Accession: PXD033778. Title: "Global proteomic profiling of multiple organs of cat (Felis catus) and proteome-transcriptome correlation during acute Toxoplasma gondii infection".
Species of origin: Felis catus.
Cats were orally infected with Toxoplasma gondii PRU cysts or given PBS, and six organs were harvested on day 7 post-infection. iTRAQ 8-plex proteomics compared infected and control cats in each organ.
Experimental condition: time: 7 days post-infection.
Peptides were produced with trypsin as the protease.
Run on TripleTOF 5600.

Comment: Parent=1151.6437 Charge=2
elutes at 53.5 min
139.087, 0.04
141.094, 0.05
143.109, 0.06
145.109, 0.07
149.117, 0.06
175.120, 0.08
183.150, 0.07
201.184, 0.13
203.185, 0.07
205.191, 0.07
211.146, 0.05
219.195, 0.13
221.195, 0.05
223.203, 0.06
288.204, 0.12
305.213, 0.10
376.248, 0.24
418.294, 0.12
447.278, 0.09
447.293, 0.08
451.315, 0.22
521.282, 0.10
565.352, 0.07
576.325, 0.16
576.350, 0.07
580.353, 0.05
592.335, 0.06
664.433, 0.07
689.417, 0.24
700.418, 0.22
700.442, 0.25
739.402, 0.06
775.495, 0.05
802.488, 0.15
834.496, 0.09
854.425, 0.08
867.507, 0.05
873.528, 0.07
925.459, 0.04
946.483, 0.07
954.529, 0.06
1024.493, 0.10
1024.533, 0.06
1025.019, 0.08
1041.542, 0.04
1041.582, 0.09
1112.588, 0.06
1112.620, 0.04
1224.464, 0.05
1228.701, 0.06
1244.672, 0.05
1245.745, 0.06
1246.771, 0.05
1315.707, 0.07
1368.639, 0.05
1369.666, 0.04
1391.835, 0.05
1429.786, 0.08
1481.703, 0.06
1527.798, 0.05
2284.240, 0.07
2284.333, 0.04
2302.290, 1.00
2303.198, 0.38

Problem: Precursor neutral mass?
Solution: In daltons, 2301.273, from (m/z − 1.00728) × 2.

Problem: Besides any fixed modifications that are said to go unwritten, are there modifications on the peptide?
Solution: Yes. To report: an iTRAQ 8-plex tag on the N-terminus.

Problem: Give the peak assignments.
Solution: y1 = 175.120, y2 = 288.204, y6 = 700.442, y12 = 1228.701, y13 = 1315.707, y14 = 1429.786, b1 = 376.248, b2 = 447.293, b3 = 576.325, b4 = 689.417, b5 = 802.488, b6 = 873.528, parent = 2302.290, tag ion = 305.213

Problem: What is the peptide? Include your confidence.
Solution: [iTRAQ8plex]-AAELIANSLATAGDGLIELR
Conf.: very high

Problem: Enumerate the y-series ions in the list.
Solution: y1, y2, y6, y12, y13 and y14.